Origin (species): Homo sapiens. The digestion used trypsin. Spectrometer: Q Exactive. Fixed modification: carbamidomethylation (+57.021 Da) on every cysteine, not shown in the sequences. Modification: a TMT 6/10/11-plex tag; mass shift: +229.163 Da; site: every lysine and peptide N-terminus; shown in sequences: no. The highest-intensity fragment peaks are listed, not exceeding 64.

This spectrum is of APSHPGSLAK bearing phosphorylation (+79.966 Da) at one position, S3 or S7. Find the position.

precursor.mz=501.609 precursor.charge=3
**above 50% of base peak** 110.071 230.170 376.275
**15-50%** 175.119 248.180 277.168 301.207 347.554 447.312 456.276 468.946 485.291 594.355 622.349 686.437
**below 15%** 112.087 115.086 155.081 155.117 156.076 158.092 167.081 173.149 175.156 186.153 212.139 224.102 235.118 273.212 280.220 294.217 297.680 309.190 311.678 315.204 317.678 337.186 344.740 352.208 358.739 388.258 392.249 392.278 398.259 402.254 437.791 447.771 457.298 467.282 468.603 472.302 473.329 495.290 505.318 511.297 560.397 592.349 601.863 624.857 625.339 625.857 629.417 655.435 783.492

Site assignment: S7 (APSHPGS(ph)LAK). ion(s): b4^2+ at 311.678, b3 at 485.291 and b4 at 622.349 | fits: S7 | does not fit: S3.

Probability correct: 99%
What each peak is: 230.170 whole tag, 110.071 Imm-H, 376.275 y1, 485.291 b3, 447.312 y2, 468.946 p-98^3+, 301.207 b1, 594.355 a4, 686.437 y5-98, 622.349 b4, 457.298 a3, 560.397 y3, 235.118 internal HP, 273.212 a1, 629.417 y4-98, 467.282 b3-18, 155.081 internal PG, 783.492 y6-98, 311.678 b4^2+, 398.259 b2, 392.249 y6-98^2+